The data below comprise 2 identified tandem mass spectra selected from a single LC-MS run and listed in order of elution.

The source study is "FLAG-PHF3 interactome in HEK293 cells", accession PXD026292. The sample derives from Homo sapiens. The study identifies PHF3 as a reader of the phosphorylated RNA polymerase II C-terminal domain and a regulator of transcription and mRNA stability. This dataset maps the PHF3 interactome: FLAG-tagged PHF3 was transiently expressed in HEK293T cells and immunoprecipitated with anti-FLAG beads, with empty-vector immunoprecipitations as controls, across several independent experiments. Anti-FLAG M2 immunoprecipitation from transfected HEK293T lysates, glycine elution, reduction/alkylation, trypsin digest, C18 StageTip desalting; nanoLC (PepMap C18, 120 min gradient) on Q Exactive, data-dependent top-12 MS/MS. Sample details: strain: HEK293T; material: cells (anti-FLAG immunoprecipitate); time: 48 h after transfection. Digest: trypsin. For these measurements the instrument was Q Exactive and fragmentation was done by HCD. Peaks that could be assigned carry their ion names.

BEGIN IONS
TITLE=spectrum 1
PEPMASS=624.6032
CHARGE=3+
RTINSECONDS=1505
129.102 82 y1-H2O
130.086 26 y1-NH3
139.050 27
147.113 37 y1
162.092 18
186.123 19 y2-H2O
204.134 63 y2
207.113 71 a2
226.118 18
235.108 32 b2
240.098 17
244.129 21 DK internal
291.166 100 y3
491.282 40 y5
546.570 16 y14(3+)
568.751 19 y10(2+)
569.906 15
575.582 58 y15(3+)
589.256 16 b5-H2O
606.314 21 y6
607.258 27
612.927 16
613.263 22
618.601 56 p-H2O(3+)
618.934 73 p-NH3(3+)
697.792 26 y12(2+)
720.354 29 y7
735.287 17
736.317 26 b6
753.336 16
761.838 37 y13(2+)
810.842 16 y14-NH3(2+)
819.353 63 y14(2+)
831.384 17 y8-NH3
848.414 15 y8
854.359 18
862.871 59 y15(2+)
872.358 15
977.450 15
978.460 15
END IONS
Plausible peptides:
- FSDKEEHEQNDSISGK + a sodium ion in place of a proton (+21.982 Da) (site open) - probable, 90%

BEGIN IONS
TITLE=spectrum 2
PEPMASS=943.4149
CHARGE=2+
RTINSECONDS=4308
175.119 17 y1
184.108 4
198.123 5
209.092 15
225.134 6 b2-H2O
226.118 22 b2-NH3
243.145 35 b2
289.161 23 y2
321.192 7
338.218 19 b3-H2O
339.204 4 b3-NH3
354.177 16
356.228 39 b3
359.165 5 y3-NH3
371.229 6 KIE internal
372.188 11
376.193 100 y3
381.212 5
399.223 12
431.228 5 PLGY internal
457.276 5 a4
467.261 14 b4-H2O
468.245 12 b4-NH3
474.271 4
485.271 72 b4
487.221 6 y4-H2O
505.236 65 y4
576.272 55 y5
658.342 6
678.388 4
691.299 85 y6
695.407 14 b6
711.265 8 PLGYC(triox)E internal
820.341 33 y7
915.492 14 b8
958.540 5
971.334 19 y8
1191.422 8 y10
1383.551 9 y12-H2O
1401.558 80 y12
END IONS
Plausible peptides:
- NKIEPLGYC(triox)EDAESNR - probable, 90%
Formula: C76H120N22O32S | Calculated monoisotopic mass: 1884.8160 Da | Explained intensity: 89%